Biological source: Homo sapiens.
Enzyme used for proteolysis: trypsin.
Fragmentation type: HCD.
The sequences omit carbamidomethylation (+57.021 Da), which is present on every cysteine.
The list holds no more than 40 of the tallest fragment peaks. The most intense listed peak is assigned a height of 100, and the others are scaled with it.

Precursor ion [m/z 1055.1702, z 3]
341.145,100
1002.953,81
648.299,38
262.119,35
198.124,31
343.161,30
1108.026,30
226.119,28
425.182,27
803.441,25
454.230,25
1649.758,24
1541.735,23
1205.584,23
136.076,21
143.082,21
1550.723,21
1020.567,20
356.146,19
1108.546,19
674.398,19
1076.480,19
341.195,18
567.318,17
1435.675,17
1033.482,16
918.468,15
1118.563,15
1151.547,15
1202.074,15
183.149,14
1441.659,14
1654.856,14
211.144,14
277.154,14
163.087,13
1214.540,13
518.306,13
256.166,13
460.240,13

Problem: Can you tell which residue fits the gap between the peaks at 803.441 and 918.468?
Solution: That is a gap of 115.027, so it matches aspartate (D) (residue mass 115.027).

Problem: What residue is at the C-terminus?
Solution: Residue: lysine (K).

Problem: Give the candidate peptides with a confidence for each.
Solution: [Carbamyl]-VLDNYLTSPLPEEVDETSAEDEGVSQRK
Posterior probability: 0.99

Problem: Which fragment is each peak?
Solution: 1002.95 [y18(2+)], 648.30 [b5], 343.16 [int LDN], 1108.03 [y20(2+)], 803.44 [y7], 1649.76 [y15], 1205.58 [y11], 136.08 [imm Y], 143.08 [b1], 1550.72 [y14], 356.15 [int PEE], 674.40 [y6], 1435.68 [y13], 918.47 [y8], 1118.56 [y10], 1151.55 [y21(2+)], 1202.07 [y22(2+)], 183.15 [int PL-28], 211.14 [int PL], 277.15 [int YL], 518.31 [y4], 256.17 [b2]

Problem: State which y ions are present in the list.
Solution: y4, y6, y7, y8, y10, y11, y13, y14, y15, y18, y20, y21 and y22.

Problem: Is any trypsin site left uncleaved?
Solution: 1, after R27.

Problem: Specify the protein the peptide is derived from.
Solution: Chloride intracellular channel protein 1 (CLIC1, O00299), residues 139 to 166.

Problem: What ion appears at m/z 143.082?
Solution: m/z 143.082 is b1: the first residue (V), charge 1+.